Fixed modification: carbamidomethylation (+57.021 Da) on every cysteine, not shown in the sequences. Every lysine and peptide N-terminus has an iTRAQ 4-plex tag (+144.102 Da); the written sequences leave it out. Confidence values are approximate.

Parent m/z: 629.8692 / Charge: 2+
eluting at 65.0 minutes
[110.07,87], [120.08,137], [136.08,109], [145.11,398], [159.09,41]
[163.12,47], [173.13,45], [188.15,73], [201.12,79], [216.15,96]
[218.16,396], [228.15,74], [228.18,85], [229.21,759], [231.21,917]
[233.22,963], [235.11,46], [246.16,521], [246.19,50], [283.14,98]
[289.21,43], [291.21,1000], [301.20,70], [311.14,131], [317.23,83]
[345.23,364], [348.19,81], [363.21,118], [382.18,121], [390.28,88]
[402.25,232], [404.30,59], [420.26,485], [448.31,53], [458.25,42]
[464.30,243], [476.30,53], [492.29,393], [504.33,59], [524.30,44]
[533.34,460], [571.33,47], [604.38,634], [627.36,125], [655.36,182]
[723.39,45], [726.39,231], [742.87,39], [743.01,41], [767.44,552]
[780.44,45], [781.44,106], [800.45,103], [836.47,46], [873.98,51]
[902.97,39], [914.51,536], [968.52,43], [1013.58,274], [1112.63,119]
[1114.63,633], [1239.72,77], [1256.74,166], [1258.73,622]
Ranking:
#1 TVFYALEK: 99%
PTMs: only the fixed ones; Calculated mass: 1257.7213 Da; From protein: Large ribosomal subunit protein bL25 (rplY, Q5F9F4); Taxon: Neisseria gonorrhoeae; Neutral mass: 1257.724 Da
Ions assigned:
F immonium: 120.08
Y immonium: 136.08
cleaved tag: 145.11
a(1): 218.16
internal-YA: 235.11
b(1): 246.16
internal-FY-CO: 283.14
y(1): 291.21
internal-FY: 311.14
a(2): 317.23
b(2): 345.23
internal-YAL: 348.19
internal-FYA: 382.18
y(2)-H2O: 402.25
y(2): 420.26
a(3): 464.30
b(3): 492.29
y(3): 533.34
y(4): 604.38
a(4): 627.36
b(4): 655.36
b(5): 726.39
y(5): 767.44
y(6): 914.51
b(7): 968.52
y(7): 1013.58
precursor: 1258.73

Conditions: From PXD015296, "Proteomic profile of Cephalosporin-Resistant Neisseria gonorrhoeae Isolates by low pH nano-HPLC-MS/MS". The biological source of the sample is Neisseria gonorrhoeae. Sample conditions: material: cells; medium: GC agar; time: 20 h growth; extract: whole-cell lysate, tryptic peptides; itraq channels: reference strain ATCC 49226 (114) and three cephalosporin-resistant clinical isolates (115, 116, 117). The digestion used trypsin. The spectra were recorded on Q Exactive.